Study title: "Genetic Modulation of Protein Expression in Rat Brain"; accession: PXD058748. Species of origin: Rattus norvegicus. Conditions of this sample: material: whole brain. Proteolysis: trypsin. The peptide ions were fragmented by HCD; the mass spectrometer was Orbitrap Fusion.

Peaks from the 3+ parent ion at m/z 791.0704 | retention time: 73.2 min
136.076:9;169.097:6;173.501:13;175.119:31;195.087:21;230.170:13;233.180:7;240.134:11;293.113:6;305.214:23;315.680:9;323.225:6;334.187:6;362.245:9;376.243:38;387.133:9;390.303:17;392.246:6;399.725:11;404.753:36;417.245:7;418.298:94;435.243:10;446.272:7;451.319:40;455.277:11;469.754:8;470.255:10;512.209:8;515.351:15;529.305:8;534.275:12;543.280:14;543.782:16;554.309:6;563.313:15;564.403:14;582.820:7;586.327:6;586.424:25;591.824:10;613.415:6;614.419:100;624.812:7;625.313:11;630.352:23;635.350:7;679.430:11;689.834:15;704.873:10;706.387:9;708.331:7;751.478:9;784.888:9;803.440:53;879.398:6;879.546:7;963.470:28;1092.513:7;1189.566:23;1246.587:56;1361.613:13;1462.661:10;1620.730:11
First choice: [+304.2071]-LPVHGTTDGPEC[+57.0215]PAAFLER
Est. probability: 0.99
Calculated monoisotopic mass: 2370.1963 Da
Error: -2.9 ppm
Backbone bonds with an ion: 16 of 18
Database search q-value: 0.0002
Neutral mass: 2370.189 Da
Fragment matches:
136.076:9 <n/a>;169.097:6 <PA internal>;173.501:13 <n/a>;175.119:31 <y1>;195.087:21 <HG internal>;230.170:13 <n/a>;233.180:7 <n/a>;240.134:11 <PAA internal>;293.113:6 <n/a>;305.214:23 <intact tag>;315.680:9 <n/a>;323.225:6 <n/a>;334.187:6 <PVH internal>;362.245:9 <n/a>;376.243:38 <b4++>;387.133:9 <PEC[+57.0215] internal>;390.303:17 <a1>;392.246:6 <n/a>;399.725:11 <n/a>;404.753:36 <b5++>;417.245:7 <y3>;418.298:94 <b1>;435.243:10 <n/a>;446.272:7 <b6-H2O++>;451.319:40 <n/a>;455.277:11 <b6++>;469.754:8 <n/a>;470.255:10 <n/a>;512.209:8 <n/a>;515.351:15 <b2>;529.305:8 <n/a>;534.275:12 <n/a>;543.280:14 <n/a>;543.782:16 <n/a>;554.309:6 <b8-H2O++>;563.313:15 <b8++>;564.403:14 <n/a>;582.820:7 <b9-H2O++>;586.327:6 <n/a>;586.424:25 <a3>;591.824:10 <b9++>;613.415:6 <n/a>;614.419:100 <b3>;624.812:7 <n/a>;625.313:11 <n/a>;630.352:23 <n/a>;635.350:7 <y5>;679.430:11 <n/a>;689.834:15 <n/a>;704.873:10 <b11++>;706.387:9 <y6>;708.331:7 <n/a>;751.478:9 <b4>;784.888:9 <b12++>;803.440:53 <y7>;879.398:6 <y16++>;879.546:7 <n/a>;963.470:28 <y8>;1092.513:7 <y9>;1189.566:23 <y10>;1246.587:56 <y11>;1361.613:13 <y12>;1462.661:10 <y13>;1620.730:11 <y15>